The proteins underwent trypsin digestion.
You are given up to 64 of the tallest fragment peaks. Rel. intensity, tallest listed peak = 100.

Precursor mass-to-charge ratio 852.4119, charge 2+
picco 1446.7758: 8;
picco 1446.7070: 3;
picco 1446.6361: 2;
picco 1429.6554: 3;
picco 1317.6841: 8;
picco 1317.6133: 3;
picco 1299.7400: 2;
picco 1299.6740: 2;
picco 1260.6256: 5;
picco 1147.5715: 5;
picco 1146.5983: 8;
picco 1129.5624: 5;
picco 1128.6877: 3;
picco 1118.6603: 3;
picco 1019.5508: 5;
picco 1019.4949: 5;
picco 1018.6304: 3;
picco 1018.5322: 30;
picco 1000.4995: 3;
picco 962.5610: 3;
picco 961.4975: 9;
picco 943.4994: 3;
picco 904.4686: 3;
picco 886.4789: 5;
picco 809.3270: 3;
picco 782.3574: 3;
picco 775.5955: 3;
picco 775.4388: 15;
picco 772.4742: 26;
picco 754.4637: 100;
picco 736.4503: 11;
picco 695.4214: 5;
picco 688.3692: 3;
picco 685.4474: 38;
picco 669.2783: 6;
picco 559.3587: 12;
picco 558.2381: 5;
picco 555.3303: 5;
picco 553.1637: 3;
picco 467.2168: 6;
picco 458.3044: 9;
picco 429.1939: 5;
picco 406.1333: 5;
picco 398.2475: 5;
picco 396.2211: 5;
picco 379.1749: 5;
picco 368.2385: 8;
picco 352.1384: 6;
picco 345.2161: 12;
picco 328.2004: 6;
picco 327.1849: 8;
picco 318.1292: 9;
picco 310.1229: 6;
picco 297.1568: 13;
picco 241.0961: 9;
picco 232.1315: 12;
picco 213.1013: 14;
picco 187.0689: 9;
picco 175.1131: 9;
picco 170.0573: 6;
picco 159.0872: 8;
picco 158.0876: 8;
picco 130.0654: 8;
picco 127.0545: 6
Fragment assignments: y10+ (1018.5322); y7+ (775.4388); y5+ (559.3587); y3+ (345.2161); y2+ (232.1315); y9+ (961.4975); y4+ (458.3044); y1+ (175.1131); internal SET (318.1292); a1+ (159.0872); y11+ (1146.5983); y1-NH3+ (158.0876); y3-NH3+ (328.2004); b6-NH3+ (669.2783); y10+ isotope (1019.5508); b5+ (558.2381); y8-H2O+ (886.4789); y11-NH3+ (1129.5624); y12+ (1260.6256); y13+ (1317.6133); y14+ (1446.7070); y8+ (904.4686); y9-H2O+ (943.4994); y10-H2O+ (1000.4995); y14-NH3+ (1429.6554); y13-H2O+ (1299.6740)
Plausible peptides:
- WAEGNQGGESETIIGR (99%)
Theoretical neutral mass: 1702.7911 Da
Precursor error: +10.7 ppm
Matched intensity: 35%
Bonds covered: 13 of 15
Measured neutral mass: 1702.809 Da
Order not shown by the fragments: W1-A2, S10-E11